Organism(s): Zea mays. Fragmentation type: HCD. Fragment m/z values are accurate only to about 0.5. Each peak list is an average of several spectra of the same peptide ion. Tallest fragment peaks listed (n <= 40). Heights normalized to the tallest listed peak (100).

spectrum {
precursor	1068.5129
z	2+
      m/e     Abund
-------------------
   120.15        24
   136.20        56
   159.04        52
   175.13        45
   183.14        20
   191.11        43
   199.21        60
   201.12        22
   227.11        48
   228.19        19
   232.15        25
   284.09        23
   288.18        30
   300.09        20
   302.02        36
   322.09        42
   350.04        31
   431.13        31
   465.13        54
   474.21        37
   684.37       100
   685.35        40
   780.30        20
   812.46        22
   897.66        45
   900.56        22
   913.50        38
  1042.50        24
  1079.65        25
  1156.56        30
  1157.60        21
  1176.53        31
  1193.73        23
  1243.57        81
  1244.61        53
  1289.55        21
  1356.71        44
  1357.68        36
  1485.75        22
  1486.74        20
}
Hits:
1. YWDWELSNETQPIWLR | very high
Modified residues: none
Molecular formula: C101H138N24O28
Calculated mass: 2135.0112 Da
Residues the ladder does not order: Y1-W2, P12-I13
Explained peaks: {"y5": 684.37, "y10": 1243.57, "b3": 465.13, "y10 M+1": 1244.61, "Imm-W": 159.04, "y1": 175.13, "y11": 1356.71, "a2": 322.09, "y5 M+1": 685.35, "y7": 913.50, "y3": 474.21, "y11 M+1": 1357.68, "b2": 350.04, "y2": 288.18, "y9": 1156.56, "y8": 1042.50, "y12": 1485.75, "y6": 812.46, "y9 M+1": 1157.60, "b5": 780.30, "y12 M+1": 1486.74}